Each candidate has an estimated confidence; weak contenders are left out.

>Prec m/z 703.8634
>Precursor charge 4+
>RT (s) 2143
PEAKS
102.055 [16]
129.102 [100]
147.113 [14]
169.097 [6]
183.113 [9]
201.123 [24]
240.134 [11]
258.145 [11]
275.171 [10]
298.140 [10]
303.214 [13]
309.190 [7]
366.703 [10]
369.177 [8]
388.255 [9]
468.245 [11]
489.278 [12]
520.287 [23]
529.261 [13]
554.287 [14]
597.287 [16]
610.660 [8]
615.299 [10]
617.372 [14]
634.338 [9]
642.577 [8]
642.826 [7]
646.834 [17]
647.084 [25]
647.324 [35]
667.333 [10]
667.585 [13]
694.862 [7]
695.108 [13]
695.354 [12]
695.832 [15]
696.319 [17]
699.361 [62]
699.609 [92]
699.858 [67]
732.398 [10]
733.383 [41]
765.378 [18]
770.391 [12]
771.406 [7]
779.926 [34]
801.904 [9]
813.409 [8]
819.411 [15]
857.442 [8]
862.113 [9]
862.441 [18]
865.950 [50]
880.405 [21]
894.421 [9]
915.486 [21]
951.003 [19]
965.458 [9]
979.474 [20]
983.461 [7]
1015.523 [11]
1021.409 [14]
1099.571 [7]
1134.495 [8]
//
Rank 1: EVKEEPAEAVGDWRKNIEDKADRK, firm
Precursor error: +3.3 ppm
Bonds covered: 13 of 23
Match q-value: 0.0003
Neutral mass: 2811.424 Da
Order taken from the database: E1-V2, P6-A7, G11-D12, W13-E18, A21-D22
Ions assigned:
147.113: y1
303.214: y2
489.278: y4
617.372: y5
309.190: y5++
732.398: y6
366.703: y6++
779.926: y12++
520.287: y12+++
865.950: y14++
915.486: y15++
610.660: y15+++
951.003: y16++
634.338: y16+++
1015.523: y17++
1099.571: y19++
733.383: y19+++
819.411: y21+++
862.113: y22+++
646.834: y22++++
615.299: b5
983.461: b9
129.102: y1-H2O
771.406: y12-NH3++
857.442: y14-NH3++
468.245: b4-H2O
597.287: b5-H2O
765.378: b7-H2O
894.421: b8-H2O
965.458: b9-H2O
102.055: a1
201.123: a2
699.361: precursor-H2O++++
699.609: precursor-NH3++++
169.097: PA internal
240.134: KE-H2O internal
258.145: KE internal
298.140: EPA internal
369.177: PAEA internal
647.084: y22++++ 13C
699.858: precursor-NH3++++ 13C
862.441: y22+++ 13C

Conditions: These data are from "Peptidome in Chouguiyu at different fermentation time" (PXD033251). Species sampled: Siniperca chuatsi. Sample details: material: fermented fish (Chouguiyu); treatment: spontaneous fermentation; time: 8 days fermentation; extract: peptide extract (0.01 M HCl, ethanol deproteinised). Which protease was used? None; the peptides were measured undigested. Fragmentation by HCD; spectra measured on Q Exactive HF.